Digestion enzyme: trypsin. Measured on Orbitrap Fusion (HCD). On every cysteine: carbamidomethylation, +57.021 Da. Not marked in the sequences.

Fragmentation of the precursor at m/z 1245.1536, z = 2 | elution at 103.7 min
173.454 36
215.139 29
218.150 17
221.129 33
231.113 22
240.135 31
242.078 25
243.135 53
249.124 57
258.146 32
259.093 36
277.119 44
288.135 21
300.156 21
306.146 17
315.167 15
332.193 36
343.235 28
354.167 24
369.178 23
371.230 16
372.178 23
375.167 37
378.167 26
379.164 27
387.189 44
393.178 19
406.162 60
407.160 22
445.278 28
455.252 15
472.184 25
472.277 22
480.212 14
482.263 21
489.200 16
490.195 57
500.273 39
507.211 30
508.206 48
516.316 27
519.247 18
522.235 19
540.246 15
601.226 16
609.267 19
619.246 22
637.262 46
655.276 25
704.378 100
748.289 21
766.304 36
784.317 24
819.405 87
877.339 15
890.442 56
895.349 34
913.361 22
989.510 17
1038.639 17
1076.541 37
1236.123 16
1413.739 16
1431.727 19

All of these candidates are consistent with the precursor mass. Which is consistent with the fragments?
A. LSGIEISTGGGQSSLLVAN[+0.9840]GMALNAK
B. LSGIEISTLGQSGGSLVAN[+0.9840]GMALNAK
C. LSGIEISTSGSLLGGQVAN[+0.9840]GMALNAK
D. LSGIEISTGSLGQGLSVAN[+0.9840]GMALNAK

D, peptide LSGIEISTGSLGQGLSVAN[+0.9840]GMALNAK.

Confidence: 99%
Fragment annotation:
218.150,y2+
240.135,b3-H2O+
258.146,b3+
300.156,internal GIE
315.167,y3-NH3+
332.193,y3+
343.235,a4+
371.230,b4+
387.189,internal SGIE
445.278,y4+
472.277,a5+
482.263,b5-H2O+
500.273,b5+
516.316,y5+
704.378,y7+
819.405,y8+
890.442,y9+
989.510,y10+
1076.541,y11+
1431.727,y15+